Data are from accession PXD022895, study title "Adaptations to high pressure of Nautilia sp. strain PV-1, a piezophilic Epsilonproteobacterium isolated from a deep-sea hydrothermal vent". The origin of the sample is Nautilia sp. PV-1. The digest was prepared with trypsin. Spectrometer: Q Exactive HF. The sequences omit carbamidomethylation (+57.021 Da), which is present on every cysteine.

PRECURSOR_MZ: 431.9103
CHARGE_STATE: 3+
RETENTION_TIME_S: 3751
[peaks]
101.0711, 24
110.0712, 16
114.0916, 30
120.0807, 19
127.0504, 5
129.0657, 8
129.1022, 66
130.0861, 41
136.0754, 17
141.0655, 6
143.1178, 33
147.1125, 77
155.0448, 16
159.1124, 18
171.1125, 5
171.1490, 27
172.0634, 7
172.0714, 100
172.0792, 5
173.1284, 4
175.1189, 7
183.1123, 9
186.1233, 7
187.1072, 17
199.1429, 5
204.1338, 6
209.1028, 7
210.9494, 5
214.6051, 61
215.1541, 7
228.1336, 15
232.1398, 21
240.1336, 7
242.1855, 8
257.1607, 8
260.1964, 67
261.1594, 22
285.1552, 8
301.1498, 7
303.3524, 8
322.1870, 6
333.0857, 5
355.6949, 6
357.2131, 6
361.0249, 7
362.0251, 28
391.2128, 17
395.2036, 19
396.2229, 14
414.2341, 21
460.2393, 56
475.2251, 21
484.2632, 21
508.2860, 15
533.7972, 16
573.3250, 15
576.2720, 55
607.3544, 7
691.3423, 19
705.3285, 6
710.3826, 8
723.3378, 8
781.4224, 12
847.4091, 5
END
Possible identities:
1) GAVVSVAHIPSEK 0.99
Mass error: +0.2 ppm | Backbone bonds with an ion: 9 of 12 | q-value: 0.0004 | Source protein: Acriflavin resistance protein (NAMH_1438, B9L642) | Location: 828-840 | Measured neutral mass: 1292.709 Da
Peak identities:
- a2, 101.0711
- imm. H, 110.0712
- b2, 129.0657
- y1-18, 129.1022
- y1-17, 130.0861
- y1, 147.1125
- b3, 228.1336
- int. AHI, 322.1870
- y6(2+), 355.6949
- int. AVVS, 357.2131
- y7(2+), 391.2128
- int. SVAH, 395.2036
- b5-18, 396.2229
- b5, 414.2341
- y4, 460.2393
- y9(2+), 484.2632
- y10(2+), 533.7972
- y5, 573.3250
- y6, 710.3826
- y7, 781.4224